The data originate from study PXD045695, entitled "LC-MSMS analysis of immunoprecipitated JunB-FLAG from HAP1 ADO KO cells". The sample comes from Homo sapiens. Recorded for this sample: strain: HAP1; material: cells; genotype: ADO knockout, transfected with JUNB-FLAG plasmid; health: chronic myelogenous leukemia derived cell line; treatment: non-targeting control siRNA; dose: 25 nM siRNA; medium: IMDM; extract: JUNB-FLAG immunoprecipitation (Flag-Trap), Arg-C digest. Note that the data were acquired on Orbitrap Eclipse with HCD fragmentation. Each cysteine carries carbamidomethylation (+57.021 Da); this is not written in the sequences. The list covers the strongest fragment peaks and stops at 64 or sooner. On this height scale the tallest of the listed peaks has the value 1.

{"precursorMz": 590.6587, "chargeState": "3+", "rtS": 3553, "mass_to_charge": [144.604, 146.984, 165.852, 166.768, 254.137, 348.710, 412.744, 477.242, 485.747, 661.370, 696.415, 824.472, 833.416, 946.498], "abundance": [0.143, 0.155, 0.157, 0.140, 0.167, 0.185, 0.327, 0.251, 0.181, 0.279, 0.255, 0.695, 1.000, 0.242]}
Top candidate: QRGLLQQIGDALSSQR
Match probability: 0.90
Formula: C73H128N26O25
Calculated monoisotopic mass: 1768.9544 Da
Intensity explained: 77%
Bond coverage: 5 of 15
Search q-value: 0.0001
Species: Homo sapiens
Neutral mass: 1768.954 Da
Ions assigned:
mz,ion
477.242,y4
661.370,y6
833.416,y8
946.498,y9
696.415,b6
348.710,b6(2+)
824.472,b7
412.744,b7(2+)